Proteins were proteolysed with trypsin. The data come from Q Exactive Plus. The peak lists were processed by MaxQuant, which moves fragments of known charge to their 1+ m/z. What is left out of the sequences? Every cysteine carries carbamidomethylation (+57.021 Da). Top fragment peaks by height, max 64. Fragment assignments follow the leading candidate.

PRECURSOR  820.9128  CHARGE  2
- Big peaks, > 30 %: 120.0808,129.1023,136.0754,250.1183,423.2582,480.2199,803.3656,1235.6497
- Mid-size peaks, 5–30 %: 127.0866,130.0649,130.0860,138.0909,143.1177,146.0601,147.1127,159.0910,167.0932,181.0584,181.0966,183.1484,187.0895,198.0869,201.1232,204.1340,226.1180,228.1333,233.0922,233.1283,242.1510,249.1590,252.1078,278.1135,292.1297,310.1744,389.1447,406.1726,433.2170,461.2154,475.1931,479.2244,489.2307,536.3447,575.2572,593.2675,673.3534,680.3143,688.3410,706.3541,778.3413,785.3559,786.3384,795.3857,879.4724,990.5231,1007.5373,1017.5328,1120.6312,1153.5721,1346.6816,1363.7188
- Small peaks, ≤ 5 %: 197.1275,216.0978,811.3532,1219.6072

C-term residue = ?
Residue: lysine (K).

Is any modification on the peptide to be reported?
Modified: yes (formylation on S4).

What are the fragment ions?
129.10	y1-H2O
130.09	y1-NH3
136.08	immonium Y
147.11	y1
242.15	internal LQ
250.12	a2
278.11	b2
292.13	internal YQ
310.17	y2
389.14	b3-NH3
406.17	b3
423.26	y3
536.34	y4
673.35	y11-H2O^2
879.47	y7
990.52	y8-NH3
1007.54	y8
1120.63	y9
1235.65	y10
1346.68	y11-NH3
1363.72	y11

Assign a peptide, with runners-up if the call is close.
NYQS[+27.9949]LQDDLILYK
Match probability: 0.85
Other possibilities: none of these (confidence 0.15)